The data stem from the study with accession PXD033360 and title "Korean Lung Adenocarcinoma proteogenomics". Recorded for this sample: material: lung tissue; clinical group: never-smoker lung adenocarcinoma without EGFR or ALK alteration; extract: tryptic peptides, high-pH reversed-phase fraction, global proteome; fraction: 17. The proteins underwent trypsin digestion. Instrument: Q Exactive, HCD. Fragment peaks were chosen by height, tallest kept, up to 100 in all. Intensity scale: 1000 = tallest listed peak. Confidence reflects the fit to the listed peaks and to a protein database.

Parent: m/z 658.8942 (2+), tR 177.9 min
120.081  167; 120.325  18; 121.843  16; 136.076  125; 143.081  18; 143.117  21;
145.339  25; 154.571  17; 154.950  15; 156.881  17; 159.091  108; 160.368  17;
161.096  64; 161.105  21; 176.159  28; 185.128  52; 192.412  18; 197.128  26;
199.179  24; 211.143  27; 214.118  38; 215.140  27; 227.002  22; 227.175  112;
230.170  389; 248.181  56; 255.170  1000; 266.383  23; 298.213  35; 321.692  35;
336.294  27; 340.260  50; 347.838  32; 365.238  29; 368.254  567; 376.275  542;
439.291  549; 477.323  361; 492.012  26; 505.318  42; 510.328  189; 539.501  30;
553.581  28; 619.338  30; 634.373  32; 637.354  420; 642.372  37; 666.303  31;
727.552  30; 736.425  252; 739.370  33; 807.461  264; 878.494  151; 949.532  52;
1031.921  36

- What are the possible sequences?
  - [Acetyl]-VLLAAAVC[Carbamidomethyl]TK[TMT6plex], probability 99%

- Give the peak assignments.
  int AA at 143.081 | int LA at 185.128 | int AAA at 214.118 | a_2 at 227.175 | cleaved tag at 230.170 | b_2 at 255.170 | int LLA at 298.213 | a_3 at 340.260 | b_3 at 368.254 | y_1 at 376.275 | b_4 at 439.291 | y_2 at 477.323 | b_5 at 510.328 | y_3-H2O at 619.338 | y_3 at 637.354 | y_4 at 736.425 | y_5 at 807.461 | y_6 at 878.494 | y_7 at 949.532